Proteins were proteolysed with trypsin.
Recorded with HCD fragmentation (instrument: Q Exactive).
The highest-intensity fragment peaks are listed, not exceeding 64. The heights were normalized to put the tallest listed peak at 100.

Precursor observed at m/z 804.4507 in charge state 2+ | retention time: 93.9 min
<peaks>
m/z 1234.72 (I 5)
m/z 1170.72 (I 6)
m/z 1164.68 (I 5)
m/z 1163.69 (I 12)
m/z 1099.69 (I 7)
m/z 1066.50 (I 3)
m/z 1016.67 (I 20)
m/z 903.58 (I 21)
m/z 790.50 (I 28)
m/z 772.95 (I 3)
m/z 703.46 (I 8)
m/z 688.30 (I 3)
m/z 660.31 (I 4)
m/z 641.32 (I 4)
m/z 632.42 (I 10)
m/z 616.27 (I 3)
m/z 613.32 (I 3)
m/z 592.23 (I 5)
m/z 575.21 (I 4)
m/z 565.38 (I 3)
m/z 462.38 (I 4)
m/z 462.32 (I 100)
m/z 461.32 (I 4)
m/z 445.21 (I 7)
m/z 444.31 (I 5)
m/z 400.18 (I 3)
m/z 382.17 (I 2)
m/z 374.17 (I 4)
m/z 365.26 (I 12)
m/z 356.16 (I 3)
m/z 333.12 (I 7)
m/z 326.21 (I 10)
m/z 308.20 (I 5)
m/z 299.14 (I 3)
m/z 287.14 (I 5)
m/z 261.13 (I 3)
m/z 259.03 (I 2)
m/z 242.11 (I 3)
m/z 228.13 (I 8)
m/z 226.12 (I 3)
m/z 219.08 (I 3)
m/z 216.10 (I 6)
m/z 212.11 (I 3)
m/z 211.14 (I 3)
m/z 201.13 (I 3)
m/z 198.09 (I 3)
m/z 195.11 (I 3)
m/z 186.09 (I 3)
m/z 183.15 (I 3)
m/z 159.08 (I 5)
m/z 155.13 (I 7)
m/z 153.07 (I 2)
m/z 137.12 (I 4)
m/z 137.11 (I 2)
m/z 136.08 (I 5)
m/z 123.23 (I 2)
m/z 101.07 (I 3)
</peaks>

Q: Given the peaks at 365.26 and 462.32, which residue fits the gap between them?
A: A difference of 97.06 is observed; it matches proline (P), residue mass 97.05.

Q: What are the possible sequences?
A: ASTNAM[Oxidation]LISAGLPPLK[Label:13C(6)15N(2)] - confident

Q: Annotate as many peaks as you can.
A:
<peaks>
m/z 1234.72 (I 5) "y12"
m/z 1170.72 (I 6) "unassigned"
m/z 1164.68 (I 5) "unassigned"
m/z 1163.69 (I 12) "y11"
m/z 1099.69 (I 7) "y11-CH4SO"
m/z 1066.50 (I 3) "unassigned"
m/z 1016.67 (I 20) "y10"
m/z 903.58 (I 21) "y9"
m/z 790.50 (I 28) "y8"
m/z 772.95 (I 3) "unassigned"
m/z 703.46 (I 8) "y7"
m/z 688.30 (I 3) "b7-NH3"
m/z 660.31 (I 4) "unassigned"
m/z 641.32 (I 4) "unassigned"
m/z 632.42 (I 10) "y6"
m/z 616.27 (I 3) "unassigned"
m/z 613.32 (I 3) "unassigned"
m/z 592.23 (I 5) "b6"
m/z 575.21 (I 4) "b6-NH3"
m/z 565.38 (I 3) "unassigned"
m/z 462.38 (I 4) "unassigned"
m/z 462.32 (I 100) "y4"
m/z 461.32 (I 4) "unassigned"
m/z 445.21 (I 7) "b5"
m/z 444.31 (I 5) "y4-H2O"
m/z 400.18 (I 3) "unassigned"
m/z 382.17 (I 2) "unassigned"
m/z 374.17 (I 4) "b4"
m/z 365.26 (I 12) "y3"
m/z 356.16 (I 3) "b4-H2O"
m/z 333.12 (I 7) "NAM[Oxidation] internal"
m/z 326.21 (I 10) "unassigned"
m/z 308.20 (I 5) "LPP internal"
m/z 299.14 (I 3) "unassigned"
m/z 287.14 (I 5) "TNA internal"
m/z 261.13 (I 3) "M[Oxidation]L internal"
m/z 259.03 (I 2) "unassigned"
m/z 242.11 (I 3) "b3-H2O"
m/z 228.13 (I 8) "unassigned"
m/z 226.12 (I 3) "unassigned"
m/z 219.08 (I 3) "AM[Oxidation] internal"
m/z 216.10 (I 6) "TN internal"
m/z 212.11 (I 3) "unassigned"
m/z 211.14 (I 3) "LP internal"
m/z 201.13 (I 3) "IS internal"
m/z 198.09 (I 3) "TN-H2O internal"
m/z 195.11 (I 3) "PP internal"
m/z 186.09 (I 3) "NA internal"
m/z 183.15 (I 3) "LP-CO internal"
m/z 159.08 (I 5) "b2"
m/z 155.13 (I 7) "y1"
m/z 153.07 (I 2) "unassigned"
m/z 137.12 (I 4) "y1-H2O"
m/z 137.11 (I 2) "unassigned"
m/z 136.08 (I 5) "unassigned"
m/z 123.23 (I 2) "unassigned"
m/z 101.07 (I 3) "unassigned"
</peaks>

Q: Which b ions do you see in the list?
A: b2, b4, b5 and b6.

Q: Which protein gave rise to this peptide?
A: ATP-dependent RNA helicase DHX15 (DHX15, O43143), residues 63 to 78.

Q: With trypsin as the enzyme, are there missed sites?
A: There are none.